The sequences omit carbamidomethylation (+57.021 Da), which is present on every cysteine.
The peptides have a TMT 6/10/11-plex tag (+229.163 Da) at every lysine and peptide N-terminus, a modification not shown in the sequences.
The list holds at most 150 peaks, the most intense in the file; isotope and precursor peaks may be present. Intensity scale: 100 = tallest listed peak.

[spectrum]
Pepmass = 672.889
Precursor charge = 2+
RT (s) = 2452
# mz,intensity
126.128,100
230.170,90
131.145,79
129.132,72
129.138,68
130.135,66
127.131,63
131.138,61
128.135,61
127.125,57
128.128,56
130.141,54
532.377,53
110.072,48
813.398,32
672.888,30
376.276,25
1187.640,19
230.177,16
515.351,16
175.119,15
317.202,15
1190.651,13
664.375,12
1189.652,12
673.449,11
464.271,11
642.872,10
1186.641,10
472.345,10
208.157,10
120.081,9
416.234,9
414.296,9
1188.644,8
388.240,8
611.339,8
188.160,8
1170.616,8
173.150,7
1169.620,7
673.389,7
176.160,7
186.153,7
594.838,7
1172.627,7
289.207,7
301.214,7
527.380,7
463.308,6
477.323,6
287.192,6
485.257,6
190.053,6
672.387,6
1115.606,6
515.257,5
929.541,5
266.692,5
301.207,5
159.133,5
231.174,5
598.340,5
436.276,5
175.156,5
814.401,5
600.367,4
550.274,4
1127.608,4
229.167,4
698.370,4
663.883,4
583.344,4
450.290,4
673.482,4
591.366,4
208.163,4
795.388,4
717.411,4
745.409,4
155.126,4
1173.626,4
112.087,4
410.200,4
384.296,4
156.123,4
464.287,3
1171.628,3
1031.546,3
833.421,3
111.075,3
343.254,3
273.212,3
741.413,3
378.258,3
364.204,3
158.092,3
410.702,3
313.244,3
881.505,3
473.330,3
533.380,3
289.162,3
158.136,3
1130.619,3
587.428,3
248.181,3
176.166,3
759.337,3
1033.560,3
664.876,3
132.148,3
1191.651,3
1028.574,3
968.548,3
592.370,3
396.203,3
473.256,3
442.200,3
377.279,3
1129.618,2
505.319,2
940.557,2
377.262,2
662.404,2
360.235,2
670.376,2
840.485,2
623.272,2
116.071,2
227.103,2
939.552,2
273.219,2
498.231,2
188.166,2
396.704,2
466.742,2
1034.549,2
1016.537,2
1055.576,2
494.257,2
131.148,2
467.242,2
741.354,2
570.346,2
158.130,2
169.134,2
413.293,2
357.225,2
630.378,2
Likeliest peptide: SFFSDKR 98%
Modifications: only the fixed ones
Calculated mass: 1343.7603 Da
Matched intensity: 66%
Bonds covered: 6 of 6
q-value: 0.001
Protein: Transmembrane emp24 domain-containing protein 7 (TMED7, Q9Y3B3)
Residues: 210-216
Protein's organism: Homo sapiens
Precursor neutral mass: 1343.763 Da
Interpreted peaks: 126.128 tag reporter, 230.170 cleaved tag, 131.145 tag reporter, 129.132 tag reporter, 129.138 tag reporter, 130.135 tag reporter, 127.131 tag reporter, 131.138 tag reporter, 128.135 tag reporter, 127.125 tag reporter, 128.128 tag reporter, 130.141 tag reporter, 532.377 y2, 813.398 b5, 672.888 parent++, 515.351 y2-NH3, 175.119 y1, 317.202 b1, 664.375 parent-NH3++, 464.271 b2, 120.081 imm. F, 611.339 b3, 673.389 parent++ isotope, 289.207 a1, 231.174 cleaved tag isotope, 436.276 a2, 814.401 b5 isotope, 698.370 b4, 663.883 parent-H2O++, 583.344 a3, 795.388 b5-H2O, 717.411 y4-NH3, 112.087 imm. R-NH3, 158.092 y1-NH3, 881.505 y5, 533.380 y2 isotope, 664.876 parent-NH3++ isotope, 132.148 tag reporter isotope, 1028.574 y6, 670.376 a4, 131.148 tag reporter, 630.378 y3-NH3

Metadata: Sample origin: Homo sapiens. Sample conditions: run type: fraction series; material: cells; fraction: 7. Peptides were produced with trypsin as the protease. The instrument was Q Exactive HF, and the fragmentation method was HCD.